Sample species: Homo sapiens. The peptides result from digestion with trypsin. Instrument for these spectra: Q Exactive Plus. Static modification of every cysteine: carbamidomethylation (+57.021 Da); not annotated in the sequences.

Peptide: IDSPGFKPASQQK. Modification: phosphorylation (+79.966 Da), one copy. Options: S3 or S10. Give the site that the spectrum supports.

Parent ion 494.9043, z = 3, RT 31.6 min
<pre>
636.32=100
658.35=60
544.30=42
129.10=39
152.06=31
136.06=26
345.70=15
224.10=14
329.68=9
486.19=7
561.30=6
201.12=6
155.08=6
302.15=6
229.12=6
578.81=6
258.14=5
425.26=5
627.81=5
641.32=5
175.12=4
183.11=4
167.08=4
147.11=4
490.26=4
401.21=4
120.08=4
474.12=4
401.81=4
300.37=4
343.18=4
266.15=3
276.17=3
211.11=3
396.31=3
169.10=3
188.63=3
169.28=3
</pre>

The modified residue is S3: IDS[+79.9663]PGFKPASQQK. The modification must be on S3, not on S10, to fit y6++ at 329.68, y10++ at 544.30 and y6 at 658.35.

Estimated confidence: 99%
Matched peaks: y1 147.11; y4 490.26; y5 561.30; y6 658.35; y6++ 329.68; y10++ 544.30; b2 229.12; y1-H2O 129.10; y2-NH3 258.14; y6-NH3 641.32; y11-H3PO4++ 578.81; y12-H3PO4++ 636.32; b2-H2O 211.11; a2 201.12; internal-PG 155.08; internal-PA 169.10; internal-FK 276.17; internal-PGF 302.15; imm(F) 120.08